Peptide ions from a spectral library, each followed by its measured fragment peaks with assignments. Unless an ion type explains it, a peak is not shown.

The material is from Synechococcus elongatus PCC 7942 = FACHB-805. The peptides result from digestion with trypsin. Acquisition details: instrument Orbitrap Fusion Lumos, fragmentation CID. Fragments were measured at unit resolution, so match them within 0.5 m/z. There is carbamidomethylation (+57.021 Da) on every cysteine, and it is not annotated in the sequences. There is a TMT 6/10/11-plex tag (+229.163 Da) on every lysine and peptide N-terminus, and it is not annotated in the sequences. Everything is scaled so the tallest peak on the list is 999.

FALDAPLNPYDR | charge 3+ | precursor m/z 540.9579
275.85 87 y4++
332.74 124 y5++
374.35 125 b5++
413.86 92 b6-H2O++
422.85 583 b6++
437.89 881 y7++
448.32 40 b2
453.34 43 y3
470.52 58 b7-H2O++
473.26 78 y8++
479.43 274 b7++
527.63 86 b8-H2O++
532.24 37 y4-H2O
550.36 591 y4
551.36 135 y4 iso1
561.49 40 b3
664.39 527 y5
665.43 206 y5 iso1
676.48 246 b4
677.56 83 b4 iso1
747.51 999 b5
748.53 341 b5 iso1
777.48 76 y6
778.55 34 y6 iso1
874.53 146 y7
875.52 62 y7 iso1
957.62 61 b7
1071.74 25 b8
Confidence: 0.99

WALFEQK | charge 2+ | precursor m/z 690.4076
376.25 499 y1
416.34 498 b1
487.26 763 b2
504.28 680 y2
600.37 882 b3
633.36 513 y3
681.68 700 precursor-H2O++
747.55 377 b4
780.43 967 y4
876.49 649 b5
893.51 616 y5
964.58 999 y6
Confidence: 0.99

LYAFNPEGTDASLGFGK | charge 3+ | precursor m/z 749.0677
376.30 216 y1
433.32 826 y2
434.37 140 y2 iso1
580.43 470 y3
581.49 107 y3 iso1
611.86 168 b9++
637.42 963 y4
638.43 281 y4 iso1
669.49 173 b10++
705.07 615 b11++
724.49 138 b4
739.63 190 b12-H2O++
796.15 953 b13-H2O++
805.21 106 b13++
824.59 83 b14-H2O++
833.69 999 b14++
837.53 151 y6
838.53 504 b5
839.49 169 b5 iso1
907.21 806 b15++
935.70 281 b16++
1064.68 76 b7
Confidence: 0.99

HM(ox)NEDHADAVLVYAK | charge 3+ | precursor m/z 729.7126
376.33 251 y1
447.38 320 y2
540.96 101 b7++
598.46 132 b8++
610.44 759 y3
611.55 221 y3 iso1
634.03 522 b9++
683.57 999 b10++
709.58 315 y4
710.50 131 y4 iso1
739.87 335 b11++
789.65 848 b12++
822.62 315 y5
823.58 129 y5 iso1
871.23 414 b13++
906.37 169 b14++
Confidence: 0.99